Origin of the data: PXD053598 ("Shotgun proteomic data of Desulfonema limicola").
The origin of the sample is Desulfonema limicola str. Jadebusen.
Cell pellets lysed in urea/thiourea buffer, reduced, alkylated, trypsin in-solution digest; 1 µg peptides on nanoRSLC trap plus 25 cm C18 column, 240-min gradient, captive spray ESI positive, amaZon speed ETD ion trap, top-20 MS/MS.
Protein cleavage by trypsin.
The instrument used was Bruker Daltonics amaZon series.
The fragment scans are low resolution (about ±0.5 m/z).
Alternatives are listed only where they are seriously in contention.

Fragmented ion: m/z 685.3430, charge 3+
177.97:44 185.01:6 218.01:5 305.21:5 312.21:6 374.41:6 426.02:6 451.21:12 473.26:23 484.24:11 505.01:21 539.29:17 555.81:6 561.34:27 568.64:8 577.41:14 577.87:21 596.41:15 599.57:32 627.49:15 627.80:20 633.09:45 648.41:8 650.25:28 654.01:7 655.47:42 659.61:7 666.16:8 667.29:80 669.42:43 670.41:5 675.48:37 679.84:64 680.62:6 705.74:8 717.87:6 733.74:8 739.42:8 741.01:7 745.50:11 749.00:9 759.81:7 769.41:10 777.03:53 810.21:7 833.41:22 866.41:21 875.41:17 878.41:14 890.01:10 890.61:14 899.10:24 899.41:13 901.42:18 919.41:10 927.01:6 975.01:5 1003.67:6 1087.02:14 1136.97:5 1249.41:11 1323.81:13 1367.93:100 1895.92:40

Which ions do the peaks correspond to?
777.03 -> y14^2 | 633.09 -> y17^3 | 669.42 -> b12^2 | 655.47 -> y12^2 | 1895.92 -> y17 | 599.57 -> y16^3 | 561.34 -> y15^3 | 899.10 -> y16^2 | 473.26 -> y5-NH3 | 866.41 -> b16-H2O^2 | 901.42 -> b8 | 875.41 -> b16^2 | 577.41 -> y11^2 | 451.21 -> b8^2 or y9-H2O^2 | 484.24 -> b5-H2O | 745.50 -> b7 | 890.01 -> y16-H2O^2 | 919.41 -> y9 | 733.74 -> b13^2 | 739.42 -> y13-H2O^2 | 568.64 -> b10^2 or y11-H2O^2 | 305.21 -> y3 | 975.01 -> y18-H2O^2

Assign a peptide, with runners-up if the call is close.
{"SAVDEGWRPHSDQVGQTGK": "99%"}

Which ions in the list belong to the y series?
y3, y9, y11, y12, y14, y15, y16 and y17.

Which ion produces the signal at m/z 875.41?
m/z 875.41 corresponds to b16^2, i.e. the first 16 residues (SAVDEGWRPHSDQVGQ), charge 2+.